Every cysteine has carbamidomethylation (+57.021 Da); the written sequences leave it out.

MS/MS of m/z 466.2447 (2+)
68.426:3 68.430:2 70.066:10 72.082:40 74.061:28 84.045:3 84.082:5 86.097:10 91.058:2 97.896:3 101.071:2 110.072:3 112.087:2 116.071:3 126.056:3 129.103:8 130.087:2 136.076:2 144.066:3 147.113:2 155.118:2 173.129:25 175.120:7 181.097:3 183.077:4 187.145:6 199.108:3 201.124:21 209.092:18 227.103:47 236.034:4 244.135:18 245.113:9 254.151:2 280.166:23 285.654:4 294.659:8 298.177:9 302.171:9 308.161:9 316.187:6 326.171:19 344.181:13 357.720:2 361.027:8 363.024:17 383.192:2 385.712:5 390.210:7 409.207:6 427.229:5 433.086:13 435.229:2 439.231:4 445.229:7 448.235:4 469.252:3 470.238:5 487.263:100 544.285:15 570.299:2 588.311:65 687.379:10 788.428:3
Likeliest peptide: [Acetyl]-TTVTPSAGR, high, 99%
Modifications: acetylation on the N-terminus
Molecular formula: C38H66N12O15
Mass error: -2.4 ppm
Explained intensity: 75%
Cleavages seen: 6 of 8
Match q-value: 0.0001
Source protein: Mitotic checkpoint protein BUB3.1 (BUB3.1, Q9LJN8)
Protein positions: 2-10
Observed mass: 930.475 Da
Assigned peaks:
ion	m/z
immonium P	70.066
immonium V	72.082
immonium T	74.061
immonium R-NH3	112.087
a1	116.071
b1	144.066
int TV-CO	173.129
y1	175.120
int TP-H2O	181.097
int TP	199.108
int TV	201.124
b2-H2O	227.103
y5 2+	244.135
b2	245.113
int VTP-H2O	280.166
y6-H2O 2+	285.654
y6 2+	294.659
int VTP	298.177
int TVT	302.171
a3	316.187
b3-H2O	326.171
b3	344.181
y8-H2O 2+	385.712
y4	390.210
b4	445.229
y5-H2O	469.252
y5-NH3	470.238
y5	487.263
y6-H2O	570.299
y6	588.311
y7	687.379
y8	788.428

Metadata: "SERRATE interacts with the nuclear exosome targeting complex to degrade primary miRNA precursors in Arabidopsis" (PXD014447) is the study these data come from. organism=Arabidopsis thaliana. Proteolysis was carried out with trypsin. The data come from Q Exactive.